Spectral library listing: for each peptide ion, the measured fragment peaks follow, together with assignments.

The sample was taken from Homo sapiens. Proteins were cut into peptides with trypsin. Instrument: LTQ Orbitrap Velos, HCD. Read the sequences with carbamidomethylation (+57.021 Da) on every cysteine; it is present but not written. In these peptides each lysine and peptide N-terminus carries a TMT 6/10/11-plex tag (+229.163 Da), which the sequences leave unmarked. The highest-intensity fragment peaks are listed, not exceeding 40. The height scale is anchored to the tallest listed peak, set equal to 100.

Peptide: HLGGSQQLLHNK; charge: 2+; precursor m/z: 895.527
110.071 19 immonium H
173.150 7
175.156 11
186.153 5
188.160 11
229.167 5
230.171 100 cleaved tag
251.150 4 int. LH
252.109 5 int. HN
339.234 24 a1
367.229 59 b1
376.276 17 y1
444.513 25
444.763 15
444.818 18
445.120 5
445.298 5
452.318 5 a2
469.256 7 b7(2+)
480.313 20 b2
490.319 33 y2
537.335 9 b3
571.284 6
594.356 8 b4
627.378 36 y3
653.393 5 a5
681.388 7 b5
740.462 14 y4
781.451 5 a6
809.446 14 b6
821.426 5
826.473 5
853.545 7 y5
909.510 9 a7
937.505 27 b7
1022.594 9 a8
1050.589 17 b8
1163.673 10 b9
1310.736 5 y10
1632.918 5
Est. probability: 99%

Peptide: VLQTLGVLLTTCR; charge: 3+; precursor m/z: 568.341
101.071 5 immonium Q
102.055 7
102.091 9
110.071 11
120.081 7
123.117 7
133.043 5 immonium C(cam)
175.119 17 y1
184.170 7
230.170 23 cleaved tag
270.181 6 int. LGV
301.244 8 a1
318.123 14 y2-NH3
327.213 5
329.239 29 b1
376.276 8
419.170 5 y3-NH3
436.197 7 y3
442.323 38 b2
445.120 100
459.349 10
468.332 11
481.818 38
537.245 26 y4
542.386 6 a3
561.356 8
570.381 46 b3
627.403 6
643.433 7 a4
650.329 25 y5
653.420 9 b4-H2O
660.424 5
671.429 36 b4
763.413 16 y6
784.512 5 b5
800.471 5
841.534 33 b6
919.501 15 y8
929.515 6
940.603 6 b7
Est. probability: 99%